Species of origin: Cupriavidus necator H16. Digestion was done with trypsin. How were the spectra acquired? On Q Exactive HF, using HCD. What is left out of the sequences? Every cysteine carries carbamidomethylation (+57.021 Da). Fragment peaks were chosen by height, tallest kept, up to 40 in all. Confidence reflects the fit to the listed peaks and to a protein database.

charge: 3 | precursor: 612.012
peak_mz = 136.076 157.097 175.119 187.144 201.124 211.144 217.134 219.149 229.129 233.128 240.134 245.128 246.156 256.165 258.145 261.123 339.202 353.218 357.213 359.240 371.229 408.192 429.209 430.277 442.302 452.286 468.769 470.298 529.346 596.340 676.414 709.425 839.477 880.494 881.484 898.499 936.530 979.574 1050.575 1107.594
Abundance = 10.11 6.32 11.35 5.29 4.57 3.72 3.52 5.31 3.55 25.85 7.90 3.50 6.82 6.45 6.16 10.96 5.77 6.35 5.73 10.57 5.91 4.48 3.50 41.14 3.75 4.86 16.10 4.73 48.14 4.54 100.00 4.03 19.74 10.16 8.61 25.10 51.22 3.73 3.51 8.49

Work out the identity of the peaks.
175.119 y1+ +R | 246.156 y2+ +A | 359.240 y3+ +L | 430.277 y4+ +A | 529.346 y5+ +V | 676.414 y6+ +F | 839.477 y7+ +Y | 936.530 y8+ +P | 468.769 y8++ | 1050.575 y9+ +N | 1107.594 y10+ +G | 157.097 b2+ +VG | 256.165 b3+ +V | 357.213 b4+ +T | 470.298 b5+ +L | 898.499 b10+ | 229.129 y2-NH3+ | 339.202 b4-H2O+ | 452.286 b5-H2O+ | 596.340 b7-H2O+ | 709.425 b8-H2O+ | 880.494 b10-H2O+ | 442.302 a5+ | 201.124 VT internal | 233.128 PY-CO internal | 240.134 GVT-H2O internal | 258.145 GVT internal | 261.123 PY internal | 371.229 GVTL internal | 408.192 PYF internal | 136.076 Y immonium

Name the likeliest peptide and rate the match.
VGVTLGSLGNPYFVALAR
Confidence: 99%